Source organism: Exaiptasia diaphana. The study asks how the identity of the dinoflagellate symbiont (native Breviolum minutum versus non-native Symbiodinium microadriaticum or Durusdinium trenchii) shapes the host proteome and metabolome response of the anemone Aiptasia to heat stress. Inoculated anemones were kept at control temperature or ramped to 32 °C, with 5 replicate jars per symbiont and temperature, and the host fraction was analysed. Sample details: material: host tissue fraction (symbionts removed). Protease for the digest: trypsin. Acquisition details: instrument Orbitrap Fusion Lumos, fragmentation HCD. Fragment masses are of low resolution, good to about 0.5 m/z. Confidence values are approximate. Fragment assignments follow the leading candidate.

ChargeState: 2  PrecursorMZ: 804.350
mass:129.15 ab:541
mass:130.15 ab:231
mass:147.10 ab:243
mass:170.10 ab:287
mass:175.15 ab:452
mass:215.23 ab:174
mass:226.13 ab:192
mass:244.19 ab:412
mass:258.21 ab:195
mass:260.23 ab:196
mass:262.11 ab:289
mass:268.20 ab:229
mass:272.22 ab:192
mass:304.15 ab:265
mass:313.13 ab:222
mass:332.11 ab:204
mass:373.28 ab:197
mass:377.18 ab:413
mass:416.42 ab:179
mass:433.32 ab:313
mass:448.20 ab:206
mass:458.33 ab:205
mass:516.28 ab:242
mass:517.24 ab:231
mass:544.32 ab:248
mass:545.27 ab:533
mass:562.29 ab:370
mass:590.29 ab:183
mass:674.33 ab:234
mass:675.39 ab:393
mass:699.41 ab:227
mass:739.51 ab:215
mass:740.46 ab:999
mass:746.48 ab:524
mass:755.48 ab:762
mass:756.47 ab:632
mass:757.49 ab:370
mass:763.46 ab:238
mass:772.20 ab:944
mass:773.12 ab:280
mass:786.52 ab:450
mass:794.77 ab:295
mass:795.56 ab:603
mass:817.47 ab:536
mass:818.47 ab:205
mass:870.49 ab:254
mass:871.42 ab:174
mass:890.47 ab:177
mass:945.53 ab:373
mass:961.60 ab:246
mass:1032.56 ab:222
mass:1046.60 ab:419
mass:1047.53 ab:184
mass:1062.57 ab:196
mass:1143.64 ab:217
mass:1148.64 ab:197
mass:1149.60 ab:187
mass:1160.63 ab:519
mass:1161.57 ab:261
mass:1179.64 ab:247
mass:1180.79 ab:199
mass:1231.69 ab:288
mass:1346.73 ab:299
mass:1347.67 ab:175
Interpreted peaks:
175.15 → y1 +R
304.15 → y2 +E
433.32 → y3 +E
675.39 → y5 +LE
746.48 → y6 +A
817.47 → y7 +A
945.53 → y8 +Q
1046.60 → y9 +T
1160.63 → y10 +N
1231.69 → y11 +A
1346.73 → y12 +D
262.11 → b2 +(+57.02)-GM(+15.99)
377.18 → b3 +D
448.20 → b4 +A
1143.64 → y10-NH3
244.19 → b2-H2O
544.32 → y4-H2O or b5-H2O
545.27 → b5-NH3 or y4-NH3
562.29 → y4 or b5
795.56 → precursor-H2O^2
818.47 → y7+i
1047.53 → y9+i
1161.57 → y10+i
1347.67 → y12+i
Sequence: (+57.02)-GM(+15.99)DANTQAALEEER
Conf.: 0.85
Lower-ranked matches: none close
Molecular formula: C62H102N20O28S | Calculated mass: 1606.6893 Da | Share of listed intensity explained: 42% | Bond coverage: 11 of 13 | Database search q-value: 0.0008 | Protein's organism: Exaiptasia diaphana | Order not shown by the fragments: G1-M2, L10-E11